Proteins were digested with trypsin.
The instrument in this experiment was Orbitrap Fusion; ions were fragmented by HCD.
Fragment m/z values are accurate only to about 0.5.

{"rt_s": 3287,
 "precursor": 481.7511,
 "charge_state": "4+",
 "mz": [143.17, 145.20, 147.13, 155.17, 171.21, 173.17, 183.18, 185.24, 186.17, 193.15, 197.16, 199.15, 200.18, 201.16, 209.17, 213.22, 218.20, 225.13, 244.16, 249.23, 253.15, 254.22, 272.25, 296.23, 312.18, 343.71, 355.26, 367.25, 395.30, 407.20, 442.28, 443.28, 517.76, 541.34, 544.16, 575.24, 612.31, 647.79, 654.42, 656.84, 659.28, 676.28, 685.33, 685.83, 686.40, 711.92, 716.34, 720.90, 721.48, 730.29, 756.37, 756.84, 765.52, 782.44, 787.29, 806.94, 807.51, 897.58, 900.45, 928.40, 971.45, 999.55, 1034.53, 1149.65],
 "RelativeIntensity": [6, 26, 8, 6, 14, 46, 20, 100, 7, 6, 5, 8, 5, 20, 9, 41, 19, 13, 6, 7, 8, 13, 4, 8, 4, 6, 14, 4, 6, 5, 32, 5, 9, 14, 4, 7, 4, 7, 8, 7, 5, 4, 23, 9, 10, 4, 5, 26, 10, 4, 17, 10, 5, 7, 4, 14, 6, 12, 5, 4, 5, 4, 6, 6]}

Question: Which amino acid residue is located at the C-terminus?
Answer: Lysine (K).

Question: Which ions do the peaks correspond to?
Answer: 147.13 y1 +K, 218.20 y2 +A, 355.26 y3 +H, 442.28 y4 +S, 541.34 y5 +V, 654.42 y6 +L, 782.44 y7 +Q, 897.58 y8 +D, 1034.53 y9 +H, 517.76 y9^2, 1149.65 y10 +D, 575.24 y10^2, 656.84 y11^2 +Y, 685.33 y12^2 +G, 720.90 y13^2 +A, 756.37 y14^2 +A, 806.94 y15^2 +T, 213.22 b2 +LV, 312.18 b3 +V, 612.31 b7, 201.16 y2-NH3, 765.52 y7-NH3, 711.92 y13-H2O^2, 395.30 b4-H2O, 185.24 a2, 443.28 y4 M+1

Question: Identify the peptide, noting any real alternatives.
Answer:
#1 LVVTAAGYDHDQLVSHAK, probability 99%

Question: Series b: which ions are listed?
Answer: b2, b3 and b7.

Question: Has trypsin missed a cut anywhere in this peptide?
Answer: It has none.

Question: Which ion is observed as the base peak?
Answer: Ion: a2. m/z: 185.24. Corresponds to the first 2 residues (LV), charge 1+, minus CO.

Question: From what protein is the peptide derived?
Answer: Mitochondrial-processing peptidase subunit alpha (AB1Y20_007074, A0AB34J273), residues 232 to 249.